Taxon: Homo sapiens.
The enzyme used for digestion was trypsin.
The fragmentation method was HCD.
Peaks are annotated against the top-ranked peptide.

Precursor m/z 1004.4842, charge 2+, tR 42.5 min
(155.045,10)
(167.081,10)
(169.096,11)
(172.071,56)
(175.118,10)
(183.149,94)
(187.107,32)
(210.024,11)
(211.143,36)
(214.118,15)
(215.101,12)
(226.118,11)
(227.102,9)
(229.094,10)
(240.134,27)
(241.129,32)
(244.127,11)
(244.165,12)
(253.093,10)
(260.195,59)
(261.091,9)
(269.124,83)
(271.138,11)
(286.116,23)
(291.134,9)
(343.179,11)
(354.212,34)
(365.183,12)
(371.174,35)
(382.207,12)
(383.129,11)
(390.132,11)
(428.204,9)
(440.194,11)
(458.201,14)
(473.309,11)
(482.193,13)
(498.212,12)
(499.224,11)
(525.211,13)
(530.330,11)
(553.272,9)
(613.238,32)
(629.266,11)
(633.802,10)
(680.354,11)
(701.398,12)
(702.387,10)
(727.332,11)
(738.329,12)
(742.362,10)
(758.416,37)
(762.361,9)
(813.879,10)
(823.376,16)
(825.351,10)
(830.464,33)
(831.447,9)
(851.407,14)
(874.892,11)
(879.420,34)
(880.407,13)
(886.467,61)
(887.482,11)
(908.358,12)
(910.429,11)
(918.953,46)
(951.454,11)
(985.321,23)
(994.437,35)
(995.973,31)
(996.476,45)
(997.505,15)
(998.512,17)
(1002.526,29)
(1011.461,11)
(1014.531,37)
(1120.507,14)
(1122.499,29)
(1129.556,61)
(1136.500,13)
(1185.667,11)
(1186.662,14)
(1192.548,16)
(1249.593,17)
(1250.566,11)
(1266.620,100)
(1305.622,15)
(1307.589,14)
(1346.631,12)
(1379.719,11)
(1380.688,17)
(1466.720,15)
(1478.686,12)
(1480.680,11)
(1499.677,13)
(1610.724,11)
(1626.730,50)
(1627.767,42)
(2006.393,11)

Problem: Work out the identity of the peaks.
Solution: y2 (260.20), y4 (473.31), y5 (530.33), y7 (701.40), y8 (758.42), y10 (886.47), y11 (1014.53), y12 (1129.56), y13 (1266.62), y13++ (633.80), y14 (1379.72), y15 (1466.72), y16++ (813.88), y18++ (918.95), b2 (172.07), b3 (269.12), b4 (382.21), b6 (629.27), b7 (742.36), b8 (879.42), b9 (994.44), b10 (1122.50), b12 (1250.57), b13 (1307.59), b17++ (825.35), b18++ (874.89), y11-NH3 (997.51), y13-NH3 (1249.59), y18-NH3++ (910.43), b2-NH3 (155.05), b4-NH3 (365.18), b5-NH3 (525.21), a3 (241.13), a4 (354.21), precursor-NH3++ (995.97), PI-CO internal (183.15), PI internal (211.14), NV internal (214.12), GGN internal (229.09), HD internal (253.09), GNV internal (271.14), NGN internal (286.12), PIC[Carbamidomethyl] internal (371.17), C[Carbamidomethyl]SLH internal (498.21), precursor-NH3++ isotope (996.48), y11-NH3 isotope (998.51)

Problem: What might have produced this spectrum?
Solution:
  GNPIC[Carbamidomethyl]SLHDQGAGGNGNVLK 99%

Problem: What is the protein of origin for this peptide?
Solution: Phosphoribosylformylglycinamidine synthase (PFAS, O15067), residues 508 to 527.

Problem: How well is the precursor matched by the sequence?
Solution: The mass error is -2.7 ppm, as the calculated m/z is 1004.4869.

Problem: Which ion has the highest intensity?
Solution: Assignment for m/z 1266.620: y13, i.e. the last 13 residues (HDQGAGGNGNVLK), charge 1+.